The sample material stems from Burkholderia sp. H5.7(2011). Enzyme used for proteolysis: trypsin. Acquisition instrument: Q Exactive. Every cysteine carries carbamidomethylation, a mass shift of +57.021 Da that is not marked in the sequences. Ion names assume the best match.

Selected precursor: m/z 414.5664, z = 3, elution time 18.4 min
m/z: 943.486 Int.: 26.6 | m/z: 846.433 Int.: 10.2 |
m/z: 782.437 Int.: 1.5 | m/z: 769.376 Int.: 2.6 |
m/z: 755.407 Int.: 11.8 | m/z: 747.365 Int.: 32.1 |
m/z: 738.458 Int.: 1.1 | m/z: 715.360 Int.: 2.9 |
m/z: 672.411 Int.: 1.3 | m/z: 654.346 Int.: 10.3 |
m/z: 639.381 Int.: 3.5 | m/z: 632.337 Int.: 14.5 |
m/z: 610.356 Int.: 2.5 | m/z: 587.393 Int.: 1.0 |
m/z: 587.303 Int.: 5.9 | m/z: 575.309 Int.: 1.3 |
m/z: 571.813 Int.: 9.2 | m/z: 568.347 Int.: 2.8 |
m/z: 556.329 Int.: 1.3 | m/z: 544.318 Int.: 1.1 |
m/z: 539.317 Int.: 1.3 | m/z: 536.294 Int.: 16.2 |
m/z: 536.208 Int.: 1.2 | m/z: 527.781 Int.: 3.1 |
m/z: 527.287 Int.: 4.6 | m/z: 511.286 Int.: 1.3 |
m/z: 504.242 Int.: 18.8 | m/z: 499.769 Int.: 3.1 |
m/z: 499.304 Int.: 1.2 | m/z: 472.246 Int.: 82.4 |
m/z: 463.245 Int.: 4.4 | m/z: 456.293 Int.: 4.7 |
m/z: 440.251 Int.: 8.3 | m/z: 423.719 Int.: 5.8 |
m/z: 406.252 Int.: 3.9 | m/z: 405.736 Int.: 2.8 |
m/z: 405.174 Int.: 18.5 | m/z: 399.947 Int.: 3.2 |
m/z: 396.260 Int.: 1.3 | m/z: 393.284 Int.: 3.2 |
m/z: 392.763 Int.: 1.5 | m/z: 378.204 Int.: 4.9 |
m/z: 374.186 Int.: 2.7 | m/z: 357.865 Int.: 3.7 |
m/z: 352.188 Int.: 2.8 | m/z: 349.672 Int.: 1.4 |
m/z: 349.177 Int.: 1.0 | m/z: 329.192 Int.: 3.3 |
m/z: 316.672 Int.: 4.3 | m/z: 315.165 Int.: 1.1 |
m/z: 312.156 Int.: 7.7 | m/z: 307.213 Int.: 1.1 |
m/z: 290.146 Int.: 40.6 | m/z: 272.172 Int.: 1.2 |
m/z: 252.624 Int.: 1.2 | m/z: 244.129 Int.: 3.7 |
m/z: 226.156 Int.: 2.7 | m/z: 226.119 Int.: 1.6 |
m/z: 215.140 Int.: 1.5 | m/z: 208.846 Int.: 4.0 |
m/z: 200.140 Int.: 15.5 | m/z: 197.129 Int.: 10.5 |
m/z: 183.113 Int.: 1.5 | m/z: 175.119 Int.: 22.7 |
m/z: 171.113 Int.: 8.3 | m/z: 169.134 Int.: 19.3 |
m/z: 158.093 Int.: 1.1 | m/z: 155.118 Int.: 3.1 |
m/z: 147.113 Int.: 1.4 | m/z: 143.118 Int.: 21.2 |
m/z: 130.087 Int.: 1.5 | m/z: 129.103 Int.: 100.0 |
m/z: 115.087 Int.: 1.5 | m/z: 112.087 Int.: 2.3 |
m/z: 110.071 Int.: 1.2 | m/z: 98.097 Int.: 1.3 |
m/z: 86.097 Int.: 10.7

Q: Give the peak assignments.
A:
| m/z | ion |
|---|---|
| 175.12 | y1 |
| 290.15 | y2 |
| 405.17 | y3 |
| 504.24 | y4 |
| 252.62 | y4^2+ |
| 632.34 | y5 |
| 316.67 | y5^2+ |
| 747.37 | y6 |
| 374.19 | y6^2+ |
| 846.43 | y7 |
| 423.72 | y7^2+ |
| 943.49 | y8 |
| 472.25 | y8^2+ |
| 315.17 | y8^3+ |
| 536.29 | y9^2+ |
| 357.87 | y9^3+ |
| 571.81 | y10^2+ |
| 171.11 | b2 |
| 396.26 | b4 |
| 610.36 | b6 |
| 738.46 | b7 |
| 158.09 | y1-NH3 |
| 463.25 | y8-H2O^2+ |
| 527.29 | y9-H2O^2+ |
| 527.78 | y9-NH3^2+ |
| 143.12 | a2 |
| 169.13 | int. PV-CO |
| 197.13 | int. PV |
| 200.14 | int. AK |
| 226.16 | int. KP |
| 244.13 | int. DK |
| 312.16 | int. PVD |
| 440.25 | int. KPVD |
| 539.32 | int. PVDKV |
| 654.35 | int. PVDKVD |
| 112.09 | immonium R-NH3 |

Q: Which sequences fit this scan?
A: VAKPVDKVDDR, almost certain, 99%